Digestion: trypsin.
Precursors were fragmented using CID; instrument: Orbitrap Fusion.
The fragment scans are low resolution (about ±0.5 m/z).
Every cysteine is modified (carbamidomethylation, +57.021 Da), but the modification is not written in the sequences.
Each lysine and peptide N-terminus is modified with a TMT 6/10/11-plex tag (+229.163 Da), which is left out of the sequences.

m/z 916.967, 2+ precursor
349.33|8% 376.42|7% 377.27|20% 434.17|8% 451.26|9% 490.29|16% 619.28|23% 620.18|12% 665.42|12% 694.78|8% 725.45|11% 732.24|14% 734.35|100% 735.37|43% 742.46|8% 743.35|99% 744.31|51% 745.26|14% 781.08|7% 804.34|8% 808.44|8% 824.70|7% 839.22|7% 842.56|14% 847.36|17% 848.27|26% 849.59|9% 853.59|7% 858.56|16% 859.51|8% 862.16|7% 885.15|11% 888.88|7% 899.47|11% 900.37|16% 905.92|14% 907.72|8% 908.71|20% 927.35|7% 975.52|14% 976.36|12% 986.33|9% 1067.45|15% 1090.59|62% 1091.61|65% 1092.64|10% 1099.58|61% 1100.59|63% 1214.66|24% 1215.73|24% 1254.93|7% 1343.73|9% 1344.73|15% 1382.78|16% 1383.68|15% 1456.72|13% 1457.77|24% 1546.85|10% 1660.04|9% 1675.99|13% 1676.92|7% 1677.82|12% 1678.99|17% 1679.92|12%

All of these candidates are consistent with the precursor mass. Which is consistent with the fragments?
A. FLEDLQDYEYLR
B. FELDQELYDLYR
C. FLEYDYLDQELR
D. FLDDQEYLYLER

A, sequence FLEDLQDYEYLR. Counting the matched b and y ions gives 16 for A, 10 for B, 6 for C and 5 for D.

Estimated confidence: 0.99
Peak identities: 349.33 is a1, 377.27 is b1, 434.17 is y3-NH3, 451.26 is y3, 490.29 is b2, 619.28 is b3, 620.18 is b3 iso1, 725.45 is y5-H2O, 734.35 is b4, 735.37 is b4 iso1, 743.35 is y5, 744.31 is y5 iso1, 847.36 is b5, 858.56 is y6, 859.51 is y6 iso1, 975.52 is b6, 986.33 is y7, 1090.59 is b7, 1099.58 is y8, 1214.66 is y9, 1343.73 is y10, 1382.78 is b9, 1383.68 is b9 iso1, 1456.72 is y11